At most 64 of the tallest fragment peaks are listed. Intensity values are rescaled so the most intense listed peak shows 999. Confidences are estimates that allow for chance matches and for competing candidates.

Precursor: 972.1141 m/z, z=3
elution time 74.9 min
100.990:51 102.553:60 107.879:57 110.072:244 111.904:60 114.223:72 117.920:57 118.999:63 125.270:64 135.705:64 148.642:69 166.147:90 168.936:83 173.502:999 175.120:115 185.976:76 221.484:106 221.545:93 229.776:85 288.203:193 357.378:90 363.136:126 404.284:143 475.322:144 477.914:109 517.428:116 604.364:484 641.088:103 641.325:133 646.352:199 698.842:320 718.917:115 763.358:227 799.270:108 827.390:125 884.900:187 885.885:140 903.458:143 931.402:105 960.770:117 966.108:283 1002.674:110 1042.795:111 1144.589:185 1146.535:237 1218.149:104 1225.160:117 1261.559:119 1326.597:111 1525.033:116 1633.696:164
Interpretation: (tmtpro)-VAEPAENEHDEQDENGAEASAELR, probability 99%
Theoretical neutral mass: 2913.3185 Da
Precursor error: +0.7 ppm
Explained intensity: 50%
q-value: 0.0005
From protein: Moesin (Msn, P26041)
Location: 472-495
Protein's organism: Mus musculus
Neutral mass: 2913.320 Da
Termini: one end was not made by the enzyme
Order taken from the database: P4-E8, E14-N15, G16-E18, A19-E22
Fragment annotation: 604.364: b3 | 698.842: b10 2+ | 966.108: prec-H2O 3+ | 110.072: Imm-H | 1146.535: y11 | 763.358: b11 2+ | 646.352: y6 | 288.203: y2 | 884.900: b13 2+ | 1144.589: b8 | 1633.696: y15 | 475.322: b2 | 903.458: y9 | 404.284: b1 | 885.885: y16 2+ | 641.325: b9 2+ | 827.390: b12 2+ | 1261.559: y12 | 175.120: y1

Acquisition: Sampled organism(s): Mus musculus. Peptides were produced with trypsin as the protease. Acquired on Orbitrap Fusion with HCD.